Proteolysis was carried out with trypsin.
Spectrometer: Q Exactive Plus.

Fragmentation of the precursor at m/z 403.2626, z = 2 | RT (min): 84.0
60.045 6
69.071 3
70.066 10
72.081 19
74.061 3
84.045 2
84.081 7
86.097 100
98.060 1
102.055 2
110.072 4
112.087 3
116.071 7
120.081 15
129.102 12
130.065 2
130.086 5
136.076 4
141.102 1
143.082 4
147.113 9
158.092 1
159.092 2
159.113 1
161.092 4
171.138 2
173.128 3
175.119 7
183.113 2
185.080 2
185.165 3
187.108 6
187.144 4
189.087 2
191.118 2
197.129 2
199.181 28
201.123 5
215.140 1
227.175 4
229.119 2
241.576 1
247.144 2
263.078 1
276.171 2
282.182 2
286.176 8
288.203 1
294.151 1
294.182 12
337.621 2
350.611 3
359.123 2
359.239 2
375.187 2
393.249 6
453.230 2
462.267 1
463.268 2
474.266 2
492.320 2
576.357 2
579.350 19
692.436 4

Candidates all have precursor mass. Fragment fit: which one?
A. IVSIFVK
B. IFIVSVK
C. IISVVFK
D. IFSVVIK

C, IISVVFK.

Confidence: almost certain, 99%
Peak annotations: 147.113 [y1]; 294.182 [y2]; 393.249 [y3]; 492.320 [y4]; 579.350 [y5]; 692.436 [y6]; 227.175 [b2]; 129.102 [y1-H2O]; 130.086 [y1-NH3]; 276.171 [y2-H2O]; 199.181 [a2]; 159.113 [int(SV-CO)]; 173.128 [int(IS-CO)]; 183.113 [int(IS-H2O)]; 187.108 [int(SV)]; 201.123 [int(IS)]; 247.144 [int(VF)]; 286.176 [int(SVV)]; 60.045 [imm S]; 72.081 [imm V]; 84.081 [imm K-NH3]; 86.097 [imm L/I]; 120.081 [imm F]